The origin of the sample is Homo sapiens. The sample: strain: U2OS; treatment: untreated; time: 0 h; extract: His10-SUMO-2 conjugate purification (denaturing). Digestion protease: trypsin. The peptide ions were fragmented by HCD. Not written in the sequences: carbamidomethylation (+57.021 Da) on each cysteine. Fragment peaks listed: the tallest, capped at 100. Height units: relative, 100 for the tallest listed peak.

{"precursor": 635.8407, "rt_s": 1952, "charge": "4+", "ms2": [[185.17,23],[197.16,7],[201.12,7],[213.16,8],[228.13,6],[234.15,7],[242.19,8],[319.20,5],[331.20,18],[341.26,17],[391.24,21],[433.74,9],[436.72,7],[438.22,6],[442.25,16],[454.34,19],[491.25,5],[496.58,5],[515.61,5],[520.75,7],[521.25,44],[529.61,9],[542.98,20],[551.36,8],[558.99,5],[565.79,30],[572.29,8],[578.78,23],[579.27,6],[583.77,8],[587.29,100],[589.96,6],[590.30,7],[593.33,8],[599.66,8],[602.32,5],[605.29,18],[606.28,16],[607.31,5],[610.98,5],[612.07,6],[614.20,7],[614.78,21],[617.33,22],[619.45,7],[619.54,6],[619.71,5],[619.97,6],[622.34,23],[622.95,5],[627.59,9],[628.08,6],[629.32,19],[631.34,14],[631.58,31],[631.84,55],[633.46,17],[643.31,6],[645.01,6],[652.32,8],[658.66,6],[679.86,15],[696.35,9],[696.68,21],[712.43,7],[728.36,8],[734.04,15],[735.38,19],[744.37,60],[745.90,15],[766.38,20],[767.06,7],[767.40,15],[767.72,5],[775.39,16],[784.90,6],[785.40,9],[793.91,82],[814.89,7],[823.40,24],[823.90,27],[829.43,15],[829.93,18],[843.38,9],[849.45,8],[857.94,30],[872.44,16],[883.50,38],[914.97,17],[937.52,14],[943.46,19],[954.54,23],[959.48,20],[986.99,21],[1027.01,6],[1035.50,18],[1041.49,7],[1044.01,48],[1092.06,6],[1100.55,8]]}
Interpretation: KLVINSGNGAVEDRKPSGLNGEASK
Reliability: firm, 99%
Molecular formula: C106H182N34O38
Calculated monoisotopic mass: 2539.3354 Da
Precursor mass error: -0.7 ppm
Ion assignments: 185.17 = int LV-CO, 213.16 = int LV, 228.13 = int IN, 234.15 = y2, 242.19 = b2, 319.20 = b6-H2O++, 341.26 = b3, 433.74 = b9-NH3++, 442.25 = b9++, 454.34 = b4, 491.25 = y5, 496.58 = y14+++, 529.61 = y15+++, 551.36 = b5-NH3, 572.29 = y17+++, 587.29 = y6-H2O, 605.29 = y6, 622.34 = y12++, 629.32 = y19+++, 631.34 = precursor-H2O++++, 631.58 = precursor-NH3++++, 631.84 = precursor-NH3++++ iso1, 679.86 = y13++, 696.35 = y21+++, 696.68 = y21+++ iso1, 712.43 = b7, 734.04 = y22+++, 735.38 = y14-H2O++, 744.37 = y14++, 767.06 = y23+++, 767.40 = y23+++ iso1, 775.39 = y8, 784.90 = y15-H2O++, 785.40 = y15-NH3++, 793.91 = y15++, 829.43 = y16++, 829.93 = y16++ iso1, 857.94 = y17++, 883.50 = b9, 914.97 = y18++, 937.52 = b10-NH3, 943.46 = y19++, 954.54 = b10, 959.48 = y10, 986.99 = y20++, 1035.50 = y21-NH3++, 1044.01 = y21++, 1092.06 = y22-NH3++, 1100.55 = y22++